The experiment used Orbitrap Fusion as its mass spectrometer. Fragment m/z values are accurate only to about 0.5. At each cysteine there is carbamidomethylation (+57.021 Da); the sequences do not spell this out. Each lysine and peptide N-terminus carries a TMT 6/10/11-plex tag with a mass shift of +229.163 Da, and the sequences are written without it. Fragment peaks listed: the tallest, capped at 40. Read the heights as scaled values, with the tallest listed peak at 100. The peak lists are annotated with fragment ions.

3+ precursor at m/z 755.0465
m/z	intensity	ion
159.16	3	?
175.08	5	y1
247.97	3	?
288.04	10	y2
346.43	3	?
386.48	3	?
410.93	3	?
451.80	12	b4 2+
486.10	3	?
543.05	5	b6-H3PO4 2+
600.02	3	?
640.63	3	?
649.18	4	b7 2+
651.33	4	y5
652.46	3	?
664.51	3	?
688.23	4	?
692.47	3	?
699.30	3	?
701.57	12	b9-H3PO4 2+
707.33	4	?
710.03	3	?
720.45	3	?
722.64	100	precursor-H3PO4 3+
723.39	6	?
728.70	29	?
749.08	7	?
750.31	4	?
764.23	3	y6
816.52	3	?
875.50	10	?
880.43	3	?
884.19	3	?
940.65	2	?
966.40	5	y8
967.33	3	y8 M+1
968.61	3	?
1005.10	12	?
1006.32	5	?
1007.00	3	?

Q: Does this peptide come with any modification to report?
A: Reportable modification: yes; phosphorylation on S5.

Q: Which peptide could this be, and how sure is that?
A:
* GKEES[Phospho]LDSDLYAELR, probability 0.98

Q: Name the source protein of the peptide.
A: Platelet basic protein (PPBP, P02775), residues 48 to 62.